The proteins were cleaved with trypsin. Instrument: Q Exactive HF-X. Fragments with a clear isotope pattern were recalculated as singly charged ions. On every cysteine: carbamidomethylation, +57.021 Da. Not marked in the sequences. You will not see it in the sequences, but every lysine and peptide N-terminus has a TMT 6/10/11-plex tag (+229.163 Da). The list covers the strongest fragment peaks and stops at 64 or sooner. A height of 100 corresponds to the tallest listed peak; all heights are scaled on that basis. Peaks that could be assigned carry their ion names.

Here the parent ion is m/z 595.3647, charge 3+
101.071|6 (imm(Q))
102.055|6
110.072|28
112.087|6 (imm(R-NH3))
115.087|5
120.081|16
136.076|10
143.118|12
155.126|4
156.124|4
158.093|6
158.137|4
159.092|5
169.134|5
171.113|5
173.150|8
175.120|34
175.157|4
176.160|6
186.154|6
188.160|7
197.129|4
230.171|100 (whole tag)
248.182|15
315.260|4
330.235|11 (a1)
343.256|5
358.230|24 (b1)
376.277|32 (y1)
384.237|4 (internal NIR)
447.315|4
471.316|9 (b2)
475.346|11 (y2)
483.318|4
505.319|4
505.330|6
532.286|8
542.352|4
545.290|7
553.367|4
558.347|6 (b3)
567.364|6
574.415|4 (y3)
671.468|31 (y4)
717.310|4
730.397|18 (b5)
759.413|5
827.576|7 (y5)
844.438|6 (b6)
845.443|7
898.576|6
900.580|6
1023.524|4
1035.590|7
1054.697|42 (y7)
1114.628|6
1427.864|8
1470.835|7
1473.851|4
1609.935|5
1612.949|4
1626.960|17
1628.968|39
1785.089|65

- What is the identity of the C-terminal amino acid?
  K = lysine.

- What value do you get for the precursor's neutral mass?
  Computed: 1783.072 Da. Method: (m/z − 1.00728) × 3.

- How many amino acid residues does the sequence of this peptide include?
  It contains 12 residues.

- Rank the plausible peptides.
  {"QLSGN[+0.9840]NIRPVVK": "very strong, 98%"}